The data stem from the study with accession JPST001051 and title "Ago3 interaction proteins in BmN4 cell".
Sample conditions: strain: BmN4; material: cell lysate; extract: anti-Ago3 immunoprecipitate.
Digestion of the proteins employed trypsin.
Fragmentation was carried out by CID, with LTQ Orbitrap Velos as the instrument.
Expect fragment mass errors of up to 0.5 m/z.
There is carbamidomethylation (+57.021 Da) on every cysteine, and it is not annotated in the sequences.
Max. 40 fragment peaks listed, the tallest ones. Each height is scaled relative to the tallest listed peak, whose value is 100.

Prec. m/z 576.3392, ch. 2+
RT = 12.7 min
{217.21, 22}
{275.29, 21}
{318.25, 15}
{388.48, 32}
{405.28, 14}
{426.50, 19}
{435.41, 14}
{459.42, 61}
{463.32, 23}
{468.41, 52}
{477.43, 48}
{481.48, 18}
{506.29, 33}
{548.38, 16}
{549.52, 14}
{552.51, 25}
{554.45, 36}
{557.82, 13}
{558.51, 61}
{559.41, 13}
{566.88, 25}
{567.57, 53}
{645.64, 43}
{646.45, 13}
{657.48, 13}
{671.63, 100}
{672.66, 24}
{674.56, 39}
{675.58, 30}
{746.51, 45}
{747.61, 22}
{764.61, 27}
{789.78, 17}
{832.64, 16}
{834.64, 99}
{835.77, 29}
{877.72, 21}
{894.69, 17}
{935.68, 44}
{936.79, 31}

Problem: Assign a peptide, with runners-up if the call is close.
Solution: TDTYVLALKK
ID confidence: confident, 99%

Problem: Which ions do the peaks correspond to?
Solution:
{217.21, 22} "b2"
{275.29, 21} "y2"
{318.25, 15} "b3"
{388.48, 32} "y3"
{405.28, 14} "unassigned"
{426.50, 19} "unassigned"
{435.41, 14} "unassigned"
{459.42, 61} "y4"
{463.32, 23} "b4-H2O"
{468.41, 52} "y8²⁺"
{477.43, 48} "unassigned"
{481.48, 18} "unassigned"
{506.29, 33} "unassigned"
{548.38, 16} "unassigned"
{549.52, 14} "unassigned"
{552.51, 25} "unassigned"
{554.45, 36} "unassigned"
{557.82, 13} "unassigned"
{558.51, 61} "unassigned"
{559.41, 13} "unassigned"
{566.88, 25} "unassigned"
{567.57, 53} "p-H2O²⁺"
{645.64, 43} "unassigned"
{646.45, 13} "unassigned"
{657.48, 13} "unassigned"
{671.63, 100} "y6"
{672.66, 24} "y6 isotope"
{674.56, 39} "unassigned"
{675.58, 30} "unassigned"
{746.51, 45} "b7-H2O"
{747.61, 22} "b7-H2O isotope"
{764.61, 27} "b7"
{789.78, 17} "unassigned"
{832.64, 16} "unassigned"
{834.64, 99} "y7"
{835.77, 29} "y7 isotope"
{877.72, 21} "b8"
{894.69, 17} "unassigned"
{935.68, 44} "y8"
{936.79, 31} "y8 isotope"

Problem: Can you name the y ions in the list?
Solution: y2, y3, y4, y6, y7 and y8.

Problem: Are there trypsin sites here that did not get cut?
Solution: The missed-cleavage count is 1, with no cut after K9.

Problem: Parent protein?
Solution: Piwi-like protein Ago3 (AGO3, A9ZSZ2), residues 603 to 612; number of other genes with the same peptide: 2.

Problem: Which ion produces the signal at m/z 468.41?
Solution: Peak at m/z 468.41, assigned y8²⁺: the last 8 residues (TYVLALKK), charge 2+.